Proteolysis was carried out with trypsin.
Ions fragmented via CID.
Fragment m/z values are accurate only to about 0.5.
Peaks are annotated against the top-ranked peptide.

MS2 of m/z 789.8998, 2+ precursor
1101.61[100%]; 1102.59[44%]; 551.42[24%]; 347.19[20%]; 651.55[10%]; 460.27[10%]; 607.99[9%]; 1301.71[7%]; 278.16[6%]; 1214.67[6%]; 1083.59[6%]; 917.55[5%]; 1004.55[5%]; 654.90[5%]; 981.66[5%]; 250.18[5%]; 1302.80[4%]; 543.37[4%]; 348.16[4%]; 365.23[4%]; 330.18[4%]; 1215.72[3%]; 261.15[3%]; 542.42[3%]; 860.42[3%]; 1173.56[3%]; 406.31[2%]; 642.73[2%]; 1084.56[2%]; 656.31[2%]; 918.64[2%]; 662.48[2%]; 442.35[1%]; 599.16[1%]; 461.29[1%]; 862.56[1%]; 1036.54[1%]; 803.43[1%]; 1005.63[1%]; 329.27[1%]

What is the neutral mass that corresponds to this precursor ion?
Taking the proton mass 1.00728 off the m/z and then multiplying by 2 gives 1577.785 Da.

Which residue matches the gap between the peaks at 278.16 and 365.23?
That is a gap of 87.07, so it matches serine (S) (residue mass 87.03).

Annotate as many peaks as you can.
* 406.31 = y4+
* 543.37 = y5+ +H
* 656.31 = y6+ +I
* 803.43 = y7+ +F
* 860.42 = y8+ +G
* 917.55 = y9+ +G
* 1004.55 = y10+ +S
* 1101.61 = y11+ +P
* 551.42 = y11++
* 1214.67 = y12+ +L
* 607.99 = y12++
* 1301.71 = y13+ +S
* 651.55 = y13++
* 278.16 = b2+ +NY
* 365.23 = b3+ +S
* 1036.54 = b10+
* 1173.56 = b11+ +H
* 1083.59 = y11-H2O+
* 542.42 = y11-H2O++
* 261.15 = b2-NH3+
* 347.19 = b3-H2O+
* 460.27 = b4-H2O+
* 250.18 = a2+
* 918.64 = y9+ iso1
* 1005.63 = y10+ iso1
* 1102.59 = y11+ iso1
* 1215.72 = y12+ iso1
* 1302.80 = y13+ iso1

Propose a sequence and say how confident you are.
- NYSLPSGGFIHSATK | 99%

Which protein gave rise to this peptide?
Mannose-6-phosphate isomerase (B9G79_04660, A0A1Z3N617, Bdellovibrio bacteriovorus), residues 84 to 98.

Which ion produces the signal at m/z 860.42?
The peak at m/z 860.42 is y8+: the last 8 residues (GFIHSATK), charge 1+.

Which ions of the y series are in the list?
y4, y5, y6, y7, y8, y9, y10, y11, y12 and y13.